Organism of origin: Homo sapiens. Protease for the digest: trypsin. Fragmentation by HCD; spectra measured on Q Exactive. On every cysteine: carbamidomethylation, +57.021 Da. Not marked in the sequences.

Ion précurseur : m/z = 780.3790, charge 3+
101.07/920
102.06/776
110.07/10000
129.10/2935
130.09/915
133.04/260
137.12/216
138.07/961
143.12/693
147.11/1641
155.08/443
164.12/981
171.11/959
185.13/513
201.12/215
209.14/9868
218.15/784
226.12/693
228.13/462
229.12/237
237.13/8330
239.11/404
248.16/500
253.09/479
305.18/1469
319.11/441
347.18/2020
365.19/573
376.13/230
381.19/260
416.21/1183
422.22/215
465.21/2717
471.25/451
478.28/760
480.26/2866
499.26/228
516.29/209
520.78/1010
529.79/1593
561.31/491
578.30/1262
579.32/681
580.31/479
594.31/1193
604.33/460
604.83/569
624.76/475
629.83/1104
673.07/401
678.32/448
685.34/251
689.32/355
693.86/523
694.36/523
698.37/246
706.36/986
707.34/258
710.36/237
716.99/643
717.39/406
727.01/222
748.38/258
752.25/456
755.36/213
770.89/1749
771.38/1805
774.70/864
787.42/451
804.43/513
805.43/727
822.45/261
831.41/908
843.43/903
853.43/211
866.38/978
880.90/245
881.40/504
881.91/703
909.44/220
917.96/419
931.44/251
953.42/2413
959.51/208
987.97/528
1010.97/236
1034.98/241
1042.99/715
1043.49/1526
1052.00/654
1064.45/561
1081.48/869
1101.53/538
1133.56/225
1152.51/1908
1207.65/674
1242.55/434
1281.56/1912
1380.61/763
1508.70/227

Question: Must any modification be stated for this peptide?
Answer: None to report.

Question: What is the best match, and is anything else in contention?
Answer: {"HVQLTHDKVEAQSCQLCGTK": "99%"}

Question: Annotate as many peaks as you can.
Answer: Q immonium 101.07 | E immonium 102.06 | H immonium 110.07 | y1-H2O+ 129.10 | y1-NH3+ 130.09 | C(cam) immonium 133.04 | y1+ 147.11 | internal VE-CO 201.12 | a2+ 209.14 | internal VQ 228.13 | internal VE 229.12 | b2+ 237.13 | internal TH 239.11 | y2+ 248.16 | internal HD 253.09 | y3+ 305.18 | internal CGT 319.11 | b3-H2O+ 347.18 | b3+ 365.19 | internal QSC 376.13 | internal HDK 381.19 | b7++ 416.21 | y4+ 465.21 | b8-H2O++ 471.25 | b4+ 478.28 | b8++ 480.26 | b9-H2O++ 520.78 | b9++ 529.79 | b5-H2O+ 561.31 | y5+ 578.30 | b5+ 579.32 | b10++ 594.31 | b11++ 629.83 | b12-NH3++ 685.34 | y6-NH3+ 689.32 | b12++ 693.86 | b12++ M+1 694.36 | b6-H2O+ 698.37 | y6+ 706.36 | parent-NH3+++ 774.70 | b7+ 831.41 | y7+ 866.38 | y15++ 880.90 | y15++ M+1 881.40 | y15++ M+2 881.91 | y16++ 931.44 | y8+ 953.42 | b8+ 959.51 | y17++ 987.97 | y18-H2O++ 1042.99 | y18-NH3++ 1043.49 | y18++ 1052.00 | y9-NH3+ 1064.45 | y9+ 1081.48 | y19++ 1101.53 | y10+ 1152.51 | y11+ 1281.56 | y12+ 1380.61